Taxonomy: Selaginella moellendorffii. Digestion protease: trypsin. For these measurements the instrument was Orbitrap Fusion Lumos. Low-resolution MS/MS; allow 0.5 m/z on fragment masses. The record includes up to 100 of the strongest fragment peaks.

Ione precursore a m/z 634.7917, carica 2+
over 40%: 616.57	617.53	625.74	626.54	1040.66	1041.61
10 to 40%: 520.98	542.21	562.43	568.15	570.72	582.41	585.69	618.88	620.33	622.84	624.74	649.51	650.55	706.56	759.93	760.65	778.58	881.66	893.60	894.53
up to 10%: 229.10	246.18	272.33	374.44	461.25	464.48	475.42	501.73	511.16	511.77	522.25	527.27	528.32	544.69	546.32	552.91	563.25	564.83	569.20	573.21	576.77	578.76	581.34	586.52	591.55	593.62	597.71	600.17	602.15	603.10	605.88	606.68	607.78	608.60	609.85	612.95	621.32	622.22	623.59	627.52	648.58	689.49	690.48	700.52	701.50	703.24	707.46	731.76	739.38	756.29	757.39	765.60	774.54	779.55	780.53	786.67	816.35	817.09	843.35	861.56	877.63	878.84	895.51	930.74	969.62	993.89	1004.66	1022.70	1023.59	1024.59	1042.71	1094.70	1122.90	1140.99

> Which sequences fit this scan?
VEFDESSTQAR (confident)

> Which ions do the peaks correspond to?
625.74,parent-H2O++
1040.66,y9
1041.61,y9 13C
520.98,y9++
649.51,y6
893.60,y8
620.33,b5
778.58,y7
585.69,y10++
562.43,y5
894.53,y8 13C
650.55,y6 13C
475.42,y4
707.46,b6
1023.59,b9
1094.70,b10
779.55,y7 13C
621.32,b5 13C
374.44,y3
1022.70,y9-H2O
563.25,y5 13C
689.49,b6-H2O
1024.59,b9 13C

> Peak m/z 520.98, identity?
The ion y9++ accounts for m/z 520.98: the last 9 residues (FDESSTQAR), charge 2+.

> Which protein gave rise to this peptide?
GOST seven transmembrane domain-containing protein (SELMODRAFT_170672, D8RE66), residues 148 to 158 (shared; other genes: 1).

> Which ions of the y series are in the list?
y3, y4, y5, y6, y7, y8, y9 and y10.